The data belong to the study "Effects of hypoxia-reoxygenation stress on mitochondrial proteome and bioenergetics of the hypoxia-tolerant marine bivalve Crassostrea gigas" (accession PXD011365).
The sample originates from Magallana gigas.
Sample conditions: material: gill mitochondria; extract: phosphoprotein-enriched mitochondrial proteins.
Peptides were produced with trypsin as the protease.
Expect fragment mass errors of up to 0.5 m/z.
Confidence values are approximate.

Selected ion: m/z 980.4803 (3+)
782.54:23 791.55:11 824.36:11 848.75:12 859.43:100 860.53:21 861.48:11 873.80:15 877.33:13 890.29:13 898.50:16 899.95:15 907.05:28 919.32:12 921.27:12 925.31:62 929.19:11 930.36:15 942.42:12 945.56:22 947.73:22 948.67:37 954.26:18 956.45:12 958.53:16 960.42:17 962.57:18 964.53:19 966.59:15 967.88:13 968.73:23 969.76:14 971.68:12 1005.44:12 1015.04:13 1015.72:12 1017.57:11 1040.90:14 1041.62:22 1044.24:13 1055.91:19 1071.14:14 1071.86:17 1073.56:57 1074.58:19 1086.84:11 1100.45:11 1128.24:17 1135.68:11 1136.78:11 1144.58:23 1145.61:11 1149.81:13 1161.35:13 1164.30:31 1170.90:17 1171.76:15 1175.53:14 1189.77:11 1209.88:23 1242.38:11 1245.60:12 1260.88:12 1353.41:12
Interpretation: SESSLNYIASSLETVLTADVPEEESLR
Match confidence: about even
Could also be: none found
Neutral mass: 2938.419 Da
Fragment assignments:
859.43  y(7)
958.53  y(8)
1073.56  y(9)
1144.58  y(10)
1245.60  y(11)
791.55  b(15)^2+
898.50  b(17)^2+
925.31  b(18)-H2O^2+
860.53  y(7) isotope
1074.58  y(9) isotope
1145.61  y(10) isotope